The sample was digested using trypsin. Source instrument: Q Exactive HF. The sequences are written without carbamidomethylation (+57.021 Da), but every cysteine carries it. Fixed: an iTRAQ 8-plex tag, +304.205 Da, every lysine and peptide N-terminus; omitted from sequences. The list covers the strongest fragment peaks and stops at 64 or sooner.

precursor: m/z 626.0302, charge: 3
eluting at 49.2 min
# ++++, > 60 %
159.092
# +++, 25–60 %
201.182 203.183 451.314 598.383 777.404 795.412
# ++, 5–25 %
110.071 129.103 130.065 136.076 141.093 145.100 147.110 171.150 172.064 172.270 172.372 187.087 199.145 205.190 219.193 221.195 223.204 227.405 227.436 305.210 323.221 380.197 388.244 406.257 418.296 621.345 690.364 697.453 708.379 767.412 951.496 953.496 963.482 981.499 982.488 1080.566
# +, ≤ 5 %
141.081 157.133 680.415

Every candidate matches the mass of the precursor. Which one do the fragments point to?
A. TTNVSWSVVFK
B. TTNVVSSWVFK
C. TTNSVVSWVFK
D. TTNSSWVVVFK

Best fit: D
Matching the b and y ions to the spectrum gives 6 for A, 5 for B, 6 for C and 9 for D.

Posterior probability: 99%
Identified fragments:
ion	m/z
y1	451.314
y2	598.383
y3	697.453
b1	406.257
b3	621.345
b4	708.379
b5	795.412
b6	981.499
b7	1080.566
b4-H2O	690.364
b5-H2O	777.404
b6-H2O	963.482
a5	767.412
a6	953.496
internal VV-CO	171.150
internal VV	199.145
Imm-W	159.092
cleaved tag	305.210